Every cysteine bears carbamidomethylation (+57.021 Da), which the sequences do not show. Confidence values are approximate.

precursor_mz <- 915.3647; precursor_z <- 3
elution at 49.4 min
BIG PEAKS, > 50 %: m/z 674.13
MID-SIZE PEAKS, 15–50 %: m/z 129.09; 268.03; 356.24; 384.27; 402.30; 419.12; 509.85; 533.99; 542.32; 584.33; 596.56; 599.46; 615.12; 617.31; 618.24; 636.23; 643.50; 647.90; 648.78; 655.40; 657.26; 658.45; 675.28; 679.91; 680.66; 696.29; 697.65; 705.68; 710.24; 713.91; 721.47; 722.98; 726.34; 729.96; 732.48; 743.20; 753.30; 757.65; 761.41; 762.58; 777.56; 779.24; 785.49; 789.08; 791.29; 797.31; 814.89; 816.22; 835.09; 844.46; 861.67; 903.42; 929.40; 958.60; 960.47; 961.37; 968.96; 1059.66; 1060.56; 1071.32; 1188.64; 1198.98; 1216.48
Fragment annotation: a(1) or y(1)-H2O (129.09); y(4) (419.12); b(5)-H3PO4 (584.33); y(6) (617.31); b(11)++ or y(7)-NH3 (657.26); y(7) (674.13); y(7) iso1 (675.28); b(13)-H3PO4++ (729.96); b(6)-H2O or b(13)++ (779.24); b(6) (797.31); y(9) (903.42); b(8)-H3PO4 or b(17)-H3PO4++ (929.40); y(10) (960.47); y(11) (1059.66); y(12) (1188.64); b(22)++ (1198.98)
Match: RKS(+79.97)DDDDDGNDNEEVGNDGPTANSK - confident
Mods: phosphorylation on S3
Chemical formula: C101H159N34O54P
Calculated mass: 2743.0478 Da
Matched intensity: 31%
Bonds covered: 9 of 24
Protein match: Pre-tRNA-processing protein PTA1 (PTA1, Q01329)
Location: 498-522
Taxon: Saccharomyces cerevisiae
Measured neutral mass: 2743.072 Da

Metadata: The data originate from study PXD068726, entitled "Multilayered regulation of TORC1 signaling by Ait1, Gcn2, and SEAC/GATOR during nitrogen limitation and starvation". Organism: Saccharomyces cerevisiae. Peptides were generated by digestion with trypsin. The instrument used was Orbitrap Fusion Lumos. Fragment tolerance: 0.5 m/z.